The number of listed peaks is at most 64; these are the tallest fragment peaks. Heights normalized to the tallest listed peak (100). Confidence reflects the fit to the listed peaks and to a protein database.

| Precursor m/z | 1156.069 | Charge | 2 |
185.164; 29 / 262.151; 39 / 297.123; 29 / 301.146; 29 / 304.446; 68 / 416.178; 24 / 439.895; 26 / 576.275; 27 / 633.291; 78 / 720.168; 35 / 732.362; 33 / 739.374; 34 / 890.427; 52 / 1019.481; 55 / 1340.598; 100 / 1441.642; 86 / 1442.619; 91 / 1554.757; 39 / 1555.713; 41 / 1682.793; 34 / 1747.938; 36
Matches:
1) TLM(ox)VDGESATIILLDM(ox)WENK, toss-up, 60%
Observed mass: 2310.123 Da
Fragment ions:
b(5)	576.28
b(6)	633.29

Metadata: The sample analysed here came from Homo sapiens. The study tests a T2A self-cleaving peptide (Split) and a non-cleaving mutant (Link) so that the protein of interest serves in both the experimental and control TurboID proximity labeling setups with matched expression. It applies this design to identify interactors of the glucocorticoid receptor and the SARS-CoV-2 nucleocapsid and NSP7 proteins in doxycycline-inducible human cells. Sample conditions: material: cells; extract: streptavidin pull-down of biotinylated proteins. Enzyme: trypsin. Spectrometer: Q Exactive HF. Processing: isotope clusters collapsed and converted to charge 1; other peaks left as measured.